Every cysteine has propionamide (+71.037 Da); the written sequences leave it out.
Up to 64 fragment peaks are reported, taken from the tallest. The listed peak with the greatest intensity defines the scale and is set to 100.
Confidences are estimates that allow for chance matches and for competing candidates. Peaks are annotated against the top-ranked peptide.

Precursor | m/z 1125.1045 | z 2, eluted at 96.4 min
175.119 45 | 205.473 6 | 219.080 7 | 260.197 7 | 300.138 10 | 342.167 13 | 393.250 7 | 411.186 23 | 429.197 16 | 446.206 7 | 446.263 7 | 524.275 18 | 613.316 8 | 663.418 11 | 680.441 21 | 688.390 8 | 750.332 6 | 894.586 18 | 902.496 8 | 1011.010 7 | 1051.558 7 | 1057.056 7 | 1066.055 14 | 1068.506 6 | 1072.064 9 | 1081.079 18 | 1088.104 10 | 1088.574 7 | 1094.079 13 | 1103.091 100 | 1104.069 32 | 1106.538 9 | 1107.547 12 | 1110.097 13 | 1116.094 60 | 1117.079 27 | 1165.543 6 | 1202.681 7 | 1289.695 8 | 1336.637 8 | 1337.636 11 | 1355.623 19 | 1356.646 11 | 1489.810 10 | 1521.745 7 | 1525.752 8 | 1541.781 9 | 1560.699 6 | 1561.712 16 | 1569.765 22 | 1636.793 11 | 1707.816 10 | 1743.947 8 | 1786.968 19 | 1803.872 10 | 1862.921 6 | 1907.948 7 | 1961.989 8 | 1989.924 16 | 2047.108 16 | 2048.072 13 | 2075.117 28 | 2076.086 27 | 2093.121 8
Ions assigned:
mz,ion
175.119,y1
219.080,b2
300.138,b3-H2O
393.250,int PPVV
446.206,b4
663.418,y6-NH3
680.441,y6
894.586,y8
902.496,y17(2+)
1116.094,precursor-H2O(2+)
1289.695,y12-NH3
1337.636,b13-H2O
1355.623,b13
1489.810,y14-NH3
1569.765,b15
1786.968,y17-NH3
1862.921,b18
1961.989,b19
2075.117,b20
Best hit: MSVQPTVSLGGFEITPPVVLR, carrying a sodium ion in place of a proton (+21.982 Da) at an undetermined site
Confidence in the match: low
Precursor neutral mass: 2248.194 Da

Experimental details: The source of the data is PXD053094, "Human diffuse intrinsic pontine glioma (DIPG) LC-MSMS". Biological source: Homo sapiens. Sample details: material: anti-Flag immunoprecipitate from whole-cell lysate; extract: Flag affinity pull-down, SDS-PAGE gel bands. Proteins were cut into peptides with trypsin. The peptide ions were fragmented by HCD; the mass spectrometer was Q Exactive HF.